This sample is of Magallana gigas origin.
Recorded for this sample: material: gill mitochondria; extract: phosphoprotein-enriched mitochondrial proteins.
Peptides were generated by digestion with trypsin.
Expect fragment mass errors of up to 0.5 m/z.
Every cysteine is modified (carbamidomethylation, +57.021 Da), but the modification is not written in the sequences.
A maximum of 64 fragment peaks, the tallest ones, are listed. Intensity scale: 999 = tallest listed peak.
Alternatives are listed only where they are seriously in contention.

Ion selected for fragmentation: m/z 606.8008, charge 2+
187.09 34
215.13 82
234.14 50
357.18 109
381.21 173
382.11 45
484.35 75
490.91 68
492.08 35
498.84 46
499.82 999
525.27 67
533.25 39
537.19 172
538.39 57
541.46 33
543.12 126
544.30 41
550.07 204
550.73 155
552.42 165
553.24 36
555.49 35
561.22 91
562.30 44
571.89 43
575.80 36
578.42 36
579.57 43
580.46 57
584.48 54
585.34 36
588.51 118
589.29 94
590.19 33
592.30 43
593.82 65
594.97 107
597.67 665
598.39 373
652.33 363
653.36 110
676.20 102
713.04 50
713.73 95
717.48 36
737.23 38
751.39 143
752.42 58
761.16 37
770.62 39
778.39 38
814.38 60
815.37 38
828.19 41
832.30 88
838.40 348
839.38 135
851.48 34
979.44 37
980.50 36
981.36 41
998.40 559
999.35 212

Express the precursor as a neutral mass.
1211.587 Da = 2 × (m/z − 1.00728).

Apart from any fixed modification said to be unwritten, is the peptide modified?
No.

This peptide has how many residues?
Residues: 11.

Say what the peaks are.
y_2+ +SK = 234.14, y_3+ +F = 381.21, y_5+ +GV = 537.19, y_6+ +D = 652.33, y_7+ +V = 751.39, y_8+ +S = 838.40, y_9+ +C = 998.40, y_9++ = 499.82, y_10++ +T = 550.73, b_2+ +LT = 215.13, b_5+ +CSV = 561.22, b_6+ +D = 676.20, b_8+ +GV = 832.30, b_9+ +F = 979.44, y_9-NH3+ = 981.36, b_3-H2O+ = 357.18, b_8-H2O+ = 814.38, a_2+ = 187.09, a_5+ = 533.25, precursor-H2O++ = 597.67, y_3+ isotope = 382.11, y_5+ isotope = 538.39, b_5+ isotope = 562.30, y_6+ isotope = 653.36, y_7+ isotope = 752.42, b_8-H2O+ isotope = 815.37, y_8+ isotope = 839.38, y_9+ isotope = 999.35

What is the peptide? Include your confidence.
* LTCSVDGVFSK 99%

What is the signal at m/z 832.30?
The signal at m/z 832.30 is annotated b_8+: the first 8 residues (LTCSVDGV), charge 1+.

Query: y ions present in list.
y2, y3, y5, y6, y7, y8, y9 and y10.